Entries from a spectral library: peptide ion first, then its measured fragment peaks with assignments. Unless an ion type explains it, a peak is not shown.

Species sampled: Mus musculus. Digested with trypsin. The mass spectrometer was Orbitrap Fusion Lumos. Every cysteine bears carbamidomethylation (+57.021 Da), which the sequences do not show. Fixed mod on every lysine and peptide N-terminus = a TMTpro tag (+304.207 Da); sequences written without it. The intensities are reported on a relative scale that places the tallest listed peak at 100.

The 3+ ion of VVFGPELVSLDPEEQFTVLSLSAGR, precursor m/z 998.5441
120.080 / 25 = immonium F | 175.118 / 18 = y1 | 199.107 / 16 = internal-PE-CO | 227.102 / 46 = internal-PE | 284.123 / 15 = internal-GPE | 305.214 / 25 = whole tag
356.144 / 16 = internal-PEE | 376.287 / 18 = a1 | 390.209 / 16 = y4 | 404.282 / 53 = b1 | 484.203 / 15 = internal-PEEQ | 503.350 / 68 = b2
590.324 / 19 = y6 | 650.418 / 55 = b3 | 703.408 / 24 = y7 | 707.440 / 94 = b4 | 802.478 / 16 = y8 | 903.526 / 37 = y9
933.534 / 100 = b6 | 1046.618 / 24 = b7 | 1050.591 / 22 = y10 | 1145.687 / 10 = b8 | 1178.648 / 17 = y11 | 1307.691 / 17 = y12
1515.773 / 11 = y14-H2O | 1533.784 / 88 = y14 | 1648.813 / 10 = y15
Assignment confidence: 99%

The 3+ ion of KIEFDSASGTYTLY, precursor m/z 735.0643
120.080 / 17 = immonium F | 136.075 / 66 = immonium Y | 305.214 / 18 = whole tag | 425.803 / 11 = b2++ | 979.642 / 30 = b3 | 1126.711 / 17 = b4
1241.736 / 100 = b5 | 1310.758 / 15 = b6-H2O | 1328.769 / 57 = b6 | 1371.810 / 20 = a7 | 1381.796 / 14 = b7-H2O | 1399.805 / 51 = b7
1486.839 / 30 = b8 | 1525.848 / 24 = b9-H2O | 1543.859 / 42 = b9 | 1616.911 / 13 = a10 | 1626.896 / 42 = b10-H2O | 1644.907 / 19 = b10
Assignment confidence: 99%

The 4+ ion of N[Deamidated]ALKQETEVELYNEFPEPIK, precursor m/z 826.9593
120.080 / 33 = immonium F | 136.075 / 32 = immonium Y | 199.107 / 15 = internal-PE-CO | 227.102 / 16 = internal-PE | 305.214 / 28 = whole tag | 420.241 / 18 = b1
451.319 / 100 = y1 | 518.835 / 12 = b4++ | 564.403 / 21 = y2 | 604.362 / 7 = b3 | 661.456 / 63 = y3 | 887.551 / 26 = y5
1164.722 / 11 = b5 | 1293.765 / 14 = b6 | 1523.853 / 36 = b8 | 1622.922 / 22 = b9 | 1751.964 / 61 = b10 | 1865.050 / 23 = b11
Assignment confidence: 99%